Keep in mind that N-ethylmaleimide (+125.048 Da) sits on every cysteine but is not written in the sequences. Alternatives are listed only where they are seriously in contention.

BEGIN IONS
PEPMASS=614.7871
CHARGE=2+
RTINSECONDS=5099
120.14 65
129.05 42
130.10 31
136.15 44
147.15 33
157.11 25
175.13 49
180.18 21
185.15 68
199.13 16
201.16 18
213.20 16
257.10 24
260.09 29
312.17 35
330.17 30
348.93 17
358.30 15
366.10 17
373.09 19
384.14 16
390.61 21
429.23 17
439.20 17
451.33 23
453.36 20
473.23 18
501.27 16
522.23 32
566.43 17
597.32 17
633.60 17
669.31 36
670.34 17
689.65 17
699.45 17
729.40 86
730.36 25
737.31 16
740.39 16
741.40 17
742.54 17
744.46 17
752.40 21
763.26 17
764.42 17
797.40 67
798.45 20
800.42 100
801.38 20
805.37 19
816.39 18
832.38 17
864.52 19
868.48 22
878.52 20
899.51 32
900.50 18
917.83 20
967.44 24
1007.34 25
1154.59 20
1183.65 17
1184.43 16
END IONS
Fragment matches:
* 800.42 = y(6)+
* 729.40 = y(5)+
* 175.13 = y(1)+
* 136.15 = immonium Y
* 312.17 = b(2)-H2O+
* 899.51 = y(7)+
* 330.17 = b(2)+
* 730.36 = y(5)+ isotope
* 157.11 = y(1)-H2O+
* 801.38 = y(6)+ isotope
* 453.36 = y(3)+
* 201.16 = a(1)+
* 900.50 = y(7)+ isotope
* 429.23 = b(3)+
* 566.43 = y(4)+
Rank 1: CTVAYLYDR
Probability: 0.99
Modifications: only the fixed ones
Elemental formula: C55H81N13O17S
Calculated mass: 1227.5594 Da
Mass error: +0.2 ppm
Matched intensity: 32%
Organism: Homo sapiens
Neutral mass: 1227.560 Da

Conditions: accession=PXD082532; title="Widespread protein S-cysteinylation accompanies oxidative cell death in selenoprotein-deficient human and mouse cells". The study's record names Homo sapiens and Mus musculus. Recorded for this sample: extract: in-gel tryptic digest. The protease used was trypsin. Instrument: Orbitrap Fusion Lumos; fragmentation: HCD. Expect fragment mass errors of up to 0.5 m/z.